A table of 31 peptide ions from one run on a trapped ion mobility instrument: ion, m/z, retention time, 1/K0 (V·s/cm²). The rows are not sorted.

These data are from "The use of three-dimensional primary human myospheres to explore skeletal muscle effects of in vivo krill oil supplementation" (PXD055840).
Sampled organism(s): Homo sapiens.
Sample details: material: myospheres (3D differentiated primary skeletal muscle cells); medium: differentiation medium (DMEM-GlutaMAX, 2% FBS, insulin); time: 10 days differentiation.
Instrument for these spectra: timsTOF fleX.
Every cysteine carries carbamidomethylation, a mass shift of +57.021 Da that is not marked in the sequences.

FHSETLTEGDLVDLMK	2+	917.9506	33.3	1.110
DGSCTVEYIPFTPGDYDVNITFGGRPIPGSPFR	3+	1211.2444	40.9	1.107
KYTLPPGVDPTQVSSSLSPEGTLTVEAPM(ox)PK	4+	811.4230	32.4	0.991
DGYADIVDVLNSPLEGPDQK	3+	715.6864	40.0	0.895
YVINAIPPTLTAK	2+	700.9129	31.2	0.969
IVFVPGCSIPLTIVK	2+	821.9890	38.3	1.053
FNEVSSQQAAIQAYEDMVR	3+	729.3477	35.3	0.970
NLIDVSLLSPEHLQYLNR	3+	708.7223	37.4	0.898
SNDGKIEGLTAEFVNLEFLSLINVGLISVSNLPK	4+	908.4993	42.2	1.132
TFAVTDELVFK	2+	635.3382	33.9	0.924
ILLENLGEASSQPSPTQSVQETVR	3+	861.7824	30.9	0.966
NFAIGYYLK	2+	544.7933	32.4	0.852
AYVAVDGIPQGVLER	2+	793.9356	31.4	1.027
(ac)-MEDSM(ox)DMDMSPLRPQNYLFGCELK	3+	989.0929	39.8	1.028
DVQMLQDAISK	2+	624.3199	27.1	0.895
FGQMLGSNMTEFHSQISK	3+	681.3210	27.4	0.890
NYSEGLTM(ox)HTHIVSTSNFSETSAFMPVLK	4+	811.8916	31.9	1.017
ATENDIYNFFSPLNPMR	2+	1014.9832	41.3	1.132
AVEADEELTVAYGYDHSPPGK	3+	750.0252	25.0	0.978
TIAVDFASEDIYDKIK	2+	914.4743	32.3	1.164
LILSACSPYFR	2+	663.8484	31.5	0.943
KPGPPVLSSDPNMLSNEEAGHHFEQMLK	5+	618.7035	28.4	0.859
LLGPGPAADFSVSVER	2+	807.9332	31.7	1.049
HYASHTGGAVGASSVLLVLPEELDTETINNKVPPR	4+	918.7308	33.9	1.111
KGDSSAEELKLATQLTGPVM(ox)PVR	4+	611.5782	28.3	0.862
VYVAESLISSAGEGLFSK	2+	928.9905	38.4	1.139
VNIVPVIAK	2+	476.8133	26.8	0.851
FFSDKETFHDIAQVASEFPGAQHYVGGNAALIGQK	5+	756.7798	36.5	0.960
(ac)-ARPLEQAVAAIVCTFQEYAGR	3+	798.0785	42.2	1.022
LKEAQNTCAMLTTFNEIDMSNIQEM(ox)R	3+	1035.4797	33.6	1.011
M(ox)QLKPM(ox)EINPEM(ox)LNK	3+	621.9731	19.8	0.866